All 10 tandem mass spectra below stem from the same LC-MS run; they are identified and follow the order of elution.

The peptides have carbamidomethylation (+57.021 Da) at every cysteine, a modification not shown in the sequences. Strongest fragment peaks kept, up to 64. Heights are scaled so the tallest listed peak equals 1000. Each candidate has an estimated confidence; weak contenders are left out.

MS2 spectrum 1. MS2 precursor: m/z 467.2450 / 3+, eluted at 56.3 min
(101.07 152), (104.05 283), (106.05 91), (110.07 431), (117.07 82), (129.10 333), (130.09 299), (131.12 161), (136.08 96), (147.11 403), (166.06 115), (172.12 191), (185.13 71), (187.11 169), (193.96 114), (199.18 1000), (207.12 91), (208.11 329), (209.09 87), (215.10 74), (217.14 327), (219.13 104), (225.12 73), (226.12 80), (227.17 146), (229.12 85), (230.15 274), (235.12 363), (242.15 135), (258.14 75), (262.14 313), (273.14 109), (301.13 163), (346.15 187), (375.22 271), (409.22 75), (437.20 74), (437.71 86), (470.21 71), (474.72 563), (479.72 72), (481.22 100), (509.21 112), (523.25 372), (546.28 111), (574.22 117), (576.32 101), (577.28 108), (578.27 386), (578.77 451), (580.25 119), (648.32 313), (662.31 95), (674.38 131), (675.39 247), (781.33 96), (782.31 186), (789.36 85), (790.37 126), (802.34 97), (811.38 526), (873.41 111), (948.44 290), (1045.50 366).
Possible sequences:
1. LIQPHYASDLDK [99%]
Bonds covered: 9 of 11 | From protein: Angiotensinogen (AGT, P01019) | Measured neutral mass: 1398.713 Da
Annotation: 199.18 -> a2, 474.72 -> y8^2, 811.38 -> y7, 578.77 -> y10-NH3^2, 110.07 -> immonium H, 147.11 -> y1, 578.27 -> y10-H2O^2, 523.25 -> y9^2, 1045.50 -> y9, 235.12 -> internal PH, 129.10 -> y1-H2O, 262.14 -> y2, 648.32 -> y6, 130.09 -> y1-NH3, 948.44 -> y8, 375.22 -> y3, 301.13 -> internal HY, 101.07 -> immonium Q, 227.17 -> b2, 242.15 -> internal IQ, 273.14 -> internal HY-CO, 577.28 -> y5, 136.08 -> immonium Y, 207.12 -> internal PH-CO, 229.12 -> internal DL, 226.12 -> internal QP

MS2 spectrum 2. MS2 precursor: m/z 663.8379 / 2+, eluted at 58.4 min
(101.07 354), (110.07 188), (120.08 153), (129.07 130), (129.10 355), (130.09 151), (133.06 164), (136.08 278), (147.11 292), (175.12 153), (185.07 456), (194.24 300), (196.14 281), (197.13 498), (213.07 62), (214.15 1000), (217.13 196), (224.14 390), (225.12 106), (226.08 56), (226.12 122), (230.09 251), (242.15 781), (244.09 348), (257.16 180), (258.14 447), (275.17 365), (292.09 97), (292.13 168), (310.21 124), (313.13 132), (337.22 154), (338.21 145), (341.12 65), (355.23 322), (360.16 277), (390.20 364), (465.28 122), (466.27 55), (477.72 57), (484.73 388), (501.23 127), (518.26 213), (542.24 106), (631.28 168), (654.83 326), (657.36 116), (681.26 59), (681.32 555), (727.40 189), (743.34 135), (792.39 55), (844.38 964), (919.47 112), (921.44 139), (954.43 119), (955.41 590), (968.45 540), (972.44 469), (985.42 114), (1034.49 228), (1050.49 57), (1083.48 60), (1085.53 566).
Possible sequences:
1. QLIQYYQDQK [99%]
Bonds covered: 8 of 9 | From protein: Apolipoprotein F (APOF, Q13790) | Measured neutral mass: 1325.661 Da
Annotation: 214.15 -> a2, 844.38 -> y6, 242.15 -> b2, 955.41 -> y7-NH3, 1085.53 -> y8, 681.32 -> y5, 972.44 -> y7, 258.14 -> y2-NH3, 224.14 -> b2-H2O, 275.17 -> y2, 390.20 -> y3, 129.10 -> y1-H2O, 101.07 -> a1, 244.09 -> internal QD, 654.83 -> p-H2O^2, 355.23 -> b3, 147.11 -> y1, 136.08 -> immonium Y, 1034.49 -> b8-H2O, 518.26 -> y4, 257.16 -> y2-H2O, 292.13 -> internal QY, 337.22 -> b3-H2O, 130.09 -> y1-NH3, 338.21 -> b3-NH3, 501.23 -> y4-NH3, 465.28 -> b4-H2O, 954.43 -> y7-H2O, 919.47 -> b7-H2O, 225.12 -> b2-NH3, 477.72 -> y7-H2O^2, 466.27 -> b4-NH3, 792.39 -> b6-NH3

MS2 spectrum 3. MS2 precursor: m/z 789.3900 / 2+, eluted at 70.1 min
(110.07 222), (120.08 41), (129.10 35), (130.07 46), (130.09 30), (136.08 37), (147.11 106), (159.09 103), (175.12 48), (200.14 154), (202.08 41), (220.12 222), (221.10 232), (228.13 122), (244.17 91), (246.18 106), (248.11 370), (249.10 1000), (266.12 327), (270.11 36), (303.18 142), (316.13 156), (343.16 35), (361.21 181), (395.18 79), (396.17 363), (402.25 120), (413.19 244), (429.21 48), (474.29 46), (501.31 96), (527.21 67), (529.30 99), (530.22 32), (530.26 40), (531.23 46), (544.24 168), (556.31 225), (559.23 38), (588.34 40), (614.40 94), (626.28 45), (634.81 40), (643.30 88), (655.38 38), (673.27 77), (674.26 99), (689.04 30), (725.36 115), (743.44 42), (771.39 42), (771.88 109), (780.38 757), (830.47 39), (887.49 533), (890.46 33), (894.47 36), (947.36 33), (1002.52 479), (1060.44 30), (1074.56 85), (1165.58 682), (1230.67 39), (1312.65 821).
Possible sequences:
1. QHFYDGSEIVVAGR [99%]
Bonds covered: 12 of 13 | From protein: Inter-alpha-trypsin inhibitor heavy chain H3 (ITIH3, Q06033) | Measured neutral mass: 1576.765 Da
Annotation: 249.10 -> b2-NH3, 1312.65 -> y12, 780.38 -> p-H2O^2, 1165.58 -> y11, 887.49 -> y9, 1002.52 -> y10, 248.11 -> b2-H2O, 396.17 -> b3-NH3, 266.12 -> b2, 413.19 -> b3, 110.07 -> immonium H, 303.18 -> y3, 228.13 -> internal VAG, 402.25 -> y4, 725.36 -> y13^2, 674.26 -> b5-NH3, 501.31 -> y5, 614.40 -> y6, 395.18 -> b3-H2O, 673.27 -> b5-H2O, 175.12 -> y1, 743.44 -> y7, 120.08 -> immonium F, 830.47 -> y8, 559.23 -> b4-NH3, 136.08 -> immonium Y, 947.36 -> b8-NH3, 1060.44 -> b9-NH3

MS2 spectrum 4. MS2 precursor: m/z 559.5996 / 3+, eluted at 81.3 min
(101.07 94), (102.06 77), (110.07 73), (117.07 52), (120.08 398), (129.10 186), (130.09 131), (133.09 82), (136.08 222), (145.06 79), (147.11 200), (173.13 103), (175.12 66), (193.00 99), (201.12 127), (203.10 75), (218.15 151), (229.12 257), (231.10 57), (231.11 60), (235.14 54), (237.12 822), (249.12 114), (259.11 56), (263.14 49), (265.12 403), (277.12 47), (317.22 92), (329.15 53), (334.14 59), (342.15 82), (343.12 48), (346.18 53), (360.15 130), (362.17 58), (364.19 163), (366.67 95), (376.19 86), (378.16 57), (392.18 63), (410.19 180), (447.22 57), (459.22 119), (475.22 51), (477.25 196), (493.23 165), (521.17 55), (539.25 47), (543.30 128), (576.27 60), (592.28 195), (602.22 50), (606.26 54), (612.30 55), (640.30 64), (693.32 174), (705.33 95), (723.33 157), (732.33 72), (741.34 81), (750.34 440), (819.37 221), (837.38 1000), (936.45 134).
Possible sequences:
1. TYVEFTVSGTDCVAK [99%]
Bonds covered: 13 of 14 | From protein: Alpha-2-HS-glycoprotein (AHSG, P02765) | Measured neutral mass: 1675.777 Da
Annotation: 837.38 -> y8, 237.12 -> a2, 750.34 -> y7, 265.12 -> b2, 120.08 -> immonium F, 229.12 -> internal VE, 136.08 -> immonium Y, 819.37 -> y8-H2O, 147.11 -> y1, 477.25 -> y4, 592.28 -> y5, 129.10 -> y1-H2O, 410.19 -> y8-H2O^2, 693.32 -> y6, 493.23 -> b4, 364.19 -> b3, 723.33 -> b6-H2O, 218.15 -> y2, 936.45 -> y9, 130.09 -> y1-NH3, 360.15 -> internal EFT-H2O, 201.12 -> y2-NH3, 249.12 -> internal FT, 366.67 -> y7-H2O^2, 317.22 -> y3, 376.19 -> internal VEF, 741.34 -> b6, 145.06 -> internal SG, 102.06 -> immonium E, 732.33 -> y7-H2O, 640.30 -> b5, 392.18 -> internal YVE, 231.11 -> internal FT-H2O, 378.16 -> internal EFT, 259.11 -> internal EF-H2O, 612.30 -> a5, 235.14 -> internal YV-CO, 346.18 -> b3-H2O, 117.07 -> internal SG-CO, 475.22 -> b4-H2O, 263.14 -> internal YV, 539.25 -> internal YVEF, 277.12 -> internal EF

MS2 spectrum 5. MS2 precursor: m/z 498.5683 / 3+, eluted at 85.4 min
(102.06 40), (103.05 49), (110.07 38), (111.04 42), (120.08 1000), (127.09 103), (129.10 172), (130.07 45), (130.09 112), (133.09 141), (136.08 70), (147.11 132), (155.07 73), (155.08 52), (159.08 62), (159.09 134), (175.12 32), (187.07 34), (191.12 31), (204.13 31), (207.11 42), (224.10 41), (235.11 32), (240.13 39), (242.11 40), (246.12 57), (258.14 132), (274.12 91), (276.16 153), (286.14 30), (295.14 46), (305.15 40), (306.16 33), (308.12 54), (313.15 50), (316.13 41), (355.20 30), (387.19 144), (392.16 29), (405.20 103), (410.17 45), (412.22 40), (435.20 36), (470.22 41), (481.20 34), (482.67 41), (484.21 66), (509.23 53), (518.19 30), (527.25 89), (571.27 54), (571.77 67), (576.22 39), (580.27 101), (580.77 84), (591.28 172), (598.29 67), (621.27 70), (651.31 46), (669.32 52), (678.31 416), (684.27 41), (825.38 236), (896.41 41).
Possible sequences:
1. GPSAVDAAFSWEEK [99%]
Bonds covered: 12 of 13 | From protein: Hemopexin (HPX, P02790) | Measured neutral mass: 1492.683 Da
Annotation: 120.08 -> immonium F, 678.31 -> y5, 825.38 -> y6, 129.10 -> y1-H2O, 591.28 -> y4, 276.16 -> y2, 387.19 -> y3-H2O, 159.09 -> immonium W, 258.14 -> y2-H2O, 147.11 -> y1, 130.09 -> y1-NH3, 405.20 -> y3, 127.09 -> a2, 580.27 -> b7-H2O, 274.12 -> internal SW, 527.25 -> b6, 598.29 -> b7, 159.08 -> internal SA, 246.12 -> internal SW-CO, 509.23 -> b6-H2O, 155.08 -> b2, 669.32 -> b8, 313.15 -> b4, 295.14 -> b4-H2O, 651.31 -> b8-H2O, 207.11 -> internal FS-CO, 470.22 -> internal PSAVD, 224.10 -> b3-H2O, 896.41 -> y7, 316.13 -> internal WE, 102.06 -> immonium E, 412.22 -> b5, 242.11 -> b3, 187.07 -> internal DA, 235.11 -> internal FS, 286.14 -> internal AVD, 355.20 -> internal PSAV

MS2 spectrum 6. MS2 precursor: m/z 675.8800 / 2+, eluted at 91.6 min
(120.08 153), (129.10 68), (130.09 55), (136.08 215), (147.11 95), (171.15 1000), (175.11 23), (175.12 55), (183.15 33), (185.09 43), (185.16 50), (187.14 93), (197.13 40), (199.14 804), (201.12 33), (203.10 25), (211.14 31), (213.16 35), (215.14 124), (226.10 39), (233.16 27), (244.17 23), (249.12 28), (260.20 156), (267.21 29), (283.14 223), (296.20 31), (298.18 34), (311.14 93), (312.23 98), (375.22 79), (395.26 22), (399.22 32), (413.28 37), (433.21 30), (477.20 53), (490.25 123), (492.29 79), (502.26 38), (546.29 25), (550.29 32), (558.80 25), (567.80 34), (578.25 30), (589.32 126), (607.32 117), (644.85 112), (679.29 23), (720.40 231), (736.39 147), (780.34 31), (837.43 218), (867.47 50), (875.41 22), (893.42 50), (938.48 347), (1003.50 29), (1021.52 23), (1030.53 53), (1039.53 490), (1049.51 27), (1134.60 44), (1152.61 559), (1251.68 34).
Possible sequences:
1. VVLTTTFVDDIK [99%]
Bonds covered: 11 of 11 | From protein: Complement component C9 (C9, P02748) | Measured neutral mass: 1349.745 Da
Annotation: 171.15 -> a2, 199.14 -> b2, 1152.61 -> y10, 1039.53 -> y9, 938.48 -> y8, 837.43 -> y7, 260.20 -> y2, 120.08 -> immonium F, 736.39 -> y6, 589.32 -> y5, 215.14 -> internal LT, 490.25 -> y4, 312.23 -> b3, 147.11 -> y1, 187.14 -> internal LT-CO, 375.22 -> y3, 129.10 -> y1-H2O, 130.09 -> y1-NH3, 477.20 -> internal FVDD, 185.16 -> internal VL-CO, 1134.60 -> y10-H2O, 185.09 -> internal TT-H2O, 197.13 -> internal LT-H2O, 413.28 -> b4, 213.16 -> internal VL, 567.80 -> y10-H2O^2, 1251.68 -> y11, 249.12 -> internal TF, 203.10 -> internal TT, 1021.52 -> y9-H2O, 175.11 -> internal TT-CO, 395.26 -> b4-H2O

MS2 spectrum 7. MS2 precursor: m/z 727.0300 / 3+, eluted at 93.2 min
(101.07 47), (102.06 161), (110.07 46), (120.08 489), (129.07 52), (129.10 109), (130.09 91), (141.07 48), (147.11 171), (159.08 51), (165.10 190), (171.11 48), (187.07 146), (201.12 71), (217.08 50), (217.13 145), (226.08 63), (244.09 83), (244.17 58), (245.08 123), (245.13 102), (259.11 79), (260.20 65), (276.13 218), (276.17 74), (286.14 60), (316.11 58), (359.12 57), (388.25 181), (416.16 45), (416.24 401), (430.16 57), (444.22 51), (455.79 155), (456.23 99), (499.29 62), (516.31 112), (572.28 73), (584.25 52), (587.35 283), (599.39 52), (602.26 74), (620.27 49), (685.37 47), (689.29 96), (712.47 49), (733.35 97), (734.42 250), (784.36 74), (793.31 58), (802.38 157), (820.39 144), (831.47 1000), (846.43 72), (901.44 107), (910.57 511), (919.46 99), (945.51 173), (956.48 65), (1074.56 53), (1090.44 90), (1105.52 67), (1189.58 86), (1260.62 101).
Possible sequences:
1. GAGTM[Oxidation]SVSLVADENPFAQGALK [99%]
Bonds covered: 14 of 21 | From protein: Gelsolin (GSN, P06396) | Measured neutral mass: 2178.068 Da
Annotation: 831.47 -> y8, 120.08 -> immonium F, 416.24 -> y8^2, 587.35 -> y6, 734.42 -> y7, 388.25 -> y4, 945.51 -> y9, 147.11 -> y1, 102.06 -> immonium E, 802.38 -> b9-H2O, 187.07 -> internal AD, 217.13 -> internal PF-CO, 820.39 -> b9, 245.08 -> internal DE, 516.31 -> y5, 129.10 -> y1-H2O, 245.13 -> internal PF, 1260.62 -> y12, 919.46 -> b10, 689.29 -> b8-H2O, 130.09 -> y1-NH3, 1189.58 -> y11, 244.09 -> internal EN, 602.26 -> b7-H2O, 572.28 -> internal PFAQGA, 201.12 -> internal SL, 1105.52 -> b12, 260.20 -> y2, 226.08 -> internal EN-H2O, 499.29 -> y5-NH3, 286.14 -> internal VAD, 316.11 -> internal ADE, 359.12 -> internal DEN, 430.16 -> internal ADEN, 1074.56 -> y10, 129.07 -> b2, 159.08 -> internal GT, 444.22 -> internal PFAQ, 217.08 -> internal DE-CO, 620.27 -> b7, 141.07 -> internal GT-H2O, 171.11 -> internal VA, 101.07 -> a2, 416.16 -> b5-H2O

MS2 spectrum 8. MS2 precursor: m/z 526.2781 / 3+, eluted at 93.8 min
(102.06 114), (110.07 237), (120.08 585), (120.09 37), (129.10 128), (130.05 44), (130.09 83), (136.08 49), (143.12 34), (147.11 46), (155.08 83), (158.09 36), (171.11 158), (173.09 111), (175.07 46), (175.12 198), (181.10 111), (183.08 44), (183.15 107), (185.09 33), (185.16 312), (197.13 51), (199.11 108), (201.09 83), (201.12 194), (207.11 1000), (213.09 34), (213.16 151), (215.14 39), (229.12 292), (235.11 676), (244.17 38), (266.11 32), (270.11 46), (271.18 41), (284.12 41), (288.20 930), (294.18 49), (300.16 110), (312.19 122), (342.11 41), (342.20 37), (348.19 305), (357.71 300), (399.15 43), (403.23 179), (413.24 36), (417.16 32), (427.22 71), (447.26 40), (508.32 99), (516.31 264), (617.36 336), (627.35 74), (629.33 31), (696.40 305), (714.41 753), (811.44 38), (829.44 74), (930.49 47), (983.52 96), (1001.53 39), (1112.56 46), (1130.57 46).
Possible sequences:
1. SFIVEATDPTIDLR [99%]
Bonds covered: 12 of 13 | From protein: Cadherin-5 (CDH5, P33151) | Measured neutral mass: 1575.812 Da
Annotation: 207.11 -> a2, 288.20 -> y2, 714.41 -> y6, 235.11 -> b2, 120.08 -> immonium F, 617.36 -> y5, 185.16 -> internal IV-CO, 696.40 -> y6-H2O, 348.19 -> b3, 357.71 -> y6^2, 229.12 -> internal VE, 516.31 -> y4, 175.12 -> y1, 201.12 -> internal VE-CO, 403.23 -> y3, 171.11 -> internal PT-CO, 213.16 -> internal IV, 312.19 -> internal PTI, 102.06 -> immonium E, 173.09 -> internal AT, 181.10 -> internal PT-H2O, 300.16 -> internal VEA, 199.11 -> internal PT, 983.52 -> y9-H2O, 201.09 -> internal EA, 155.08 -> internal AT-H2O, 829.44 -> y7, 427.22 -> internal DPTI, 197.13 -> internal TI-H2O, 294.18 -> internal PTI-H2O, 930.49 -> y8, 1130.57 -> y10, 1112.56 -> y10-H2O, 183.08 -> internal EA-H2O, 271.18 -> y2-NH3, 447.26 -> b4, 1001.53 -> y9, 215.14 -> internal TI, 811.44 -> y7-H2O, 342.20 -> internal IVE, 413.24 -> internal IVEA, 158.09 -> y1-NH3, 213.09 -> internal DP, 185.09 -> internal DP-CO, 417.16 -> internal EATD, 629.33 -> b6-H2O

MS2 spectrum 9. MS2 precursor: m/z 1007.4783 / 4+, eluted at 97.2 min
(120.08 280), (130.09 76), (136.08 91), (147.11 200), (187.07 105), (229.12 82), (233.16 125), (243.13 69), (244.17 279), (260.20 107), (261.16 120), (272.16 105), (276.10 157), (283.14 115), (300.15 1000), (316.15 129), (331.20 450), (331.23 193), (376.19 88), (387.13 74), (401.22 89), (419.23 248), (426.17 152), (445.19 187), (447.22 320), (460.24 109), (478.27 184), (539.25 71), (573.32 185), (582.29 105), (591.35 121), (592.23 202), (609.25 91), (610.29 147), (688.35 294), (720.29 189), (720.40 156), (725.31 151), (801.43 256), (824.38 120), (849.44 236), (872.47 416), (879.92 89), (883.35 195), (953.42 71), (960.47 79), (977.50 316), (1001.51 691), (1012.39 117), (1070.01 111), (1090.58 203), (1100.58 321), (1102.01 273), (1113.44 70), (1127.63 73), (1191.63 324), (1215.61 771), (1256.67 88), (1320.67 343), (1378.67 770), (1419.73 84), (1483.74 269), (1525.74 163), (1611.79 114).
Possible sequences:
1. CPRHHFPRHPNVFGFCRADLFYDVEALDLESPK [90%]
Bonds covered: 13 of 32 | From protein: Histidine-rich glycoprotein (HRG, P04196) | Measured neutral mass: 4025.884 Da
Annotation: 300.15 -> internal ADL, 1215.61 -> y11, 1378.67 -> y12, 1001.51 -> y9, 331.20 -> y3, 872.47 -> y8, 1100.58 -> y10, 447.22 -> internal ADLF, 688.35 -> y6, 120.08 -> immonium F, 244.17 -> y2, 801.43 -> y7, 147.11 -> y1, 445.19 -> internal DLES, 573.32 -> y5, 1525.74 -> y13, 426.17 -> internal FYD, 233.16 -> internal LF-CO, 261.16 -> internal LF, 460.24 -> y4, 187.07 -> internal AD, 136.08 -> immonium Y, 401.22 -> y7^2, 376.19 -> internal DLF, 229.12 -> internal DL, 130.09 -> y1-NH3, 539.25 -> internal DLFY, 243.13 -> internal LE

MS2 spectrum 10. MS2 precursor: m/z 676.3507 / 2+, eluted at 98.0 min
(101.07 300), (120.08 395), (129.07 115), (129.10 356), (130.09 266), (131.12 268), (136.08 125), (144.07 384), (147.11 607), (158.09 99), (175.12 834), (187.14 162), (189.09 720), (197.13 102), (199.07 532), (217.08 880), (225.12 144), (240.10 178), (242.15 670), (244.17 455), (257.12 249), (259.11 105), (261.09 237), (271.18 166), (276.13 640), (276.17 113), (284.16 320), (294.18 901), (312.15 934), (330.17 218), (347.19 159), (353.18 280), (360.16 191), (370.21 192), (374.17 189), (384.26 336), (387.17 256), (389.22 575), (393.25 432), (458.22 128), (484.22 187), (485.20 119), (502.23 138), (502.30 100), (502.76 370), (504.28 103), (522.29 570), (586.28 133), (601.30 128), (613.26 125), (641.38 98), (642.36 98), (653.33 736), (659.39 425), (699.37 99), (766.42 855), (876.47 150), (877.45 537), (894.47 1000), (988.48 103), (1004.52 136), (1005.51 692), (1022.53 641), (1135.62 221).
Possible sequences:
1. DTLQQLMEVFK [99%]
Bonds covered: 9 of 10 | From protein: Antithrombin-III (SERPINC1, P01008) | Measured neutral mass: 1350.687 Da
Annotation: 894.47 -> y7, 312.15 -> b3-H2O, 294.18 -> y2, 217.08 -> b2, 766.42 -> y6, 653.33 -> y5, 189.09 -> a2, 1005.51 -> y8-NH3, 242.15 -> internal LQ, 1022.53 -> y8, 147.11 -> y1, 522.29 -> y4, 877.45 -> y7-NH3, 199.07 -> b2-H2O, 393.25 -> y3, 120.08 -> immonium F, 502.76 -> y8-H2O^2, 129.10 -> y1-H2O, 101.07 -> immonium Q, 130.09 -> y1-NH3, 257.12 -> internal QQ, 261.09 -> internal ME, 1135.62 -> y9, 330.17 -> b3, 370.21 -> internal LQQ, 360.16 -> internal MEV, 374.17 -> internal LME, 876.47 -> y7-H2O, 502.23 -> internal QLME, 1004.52 -> y8-H2O, 586.28 -> b5, 458.22 -> b4, 276.17 -> y2-H2O, 504.28 -> y4-H2O, 699.37 -> b6

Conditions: The sample is from Homo sapiens. Acquired with HCD fragmentation.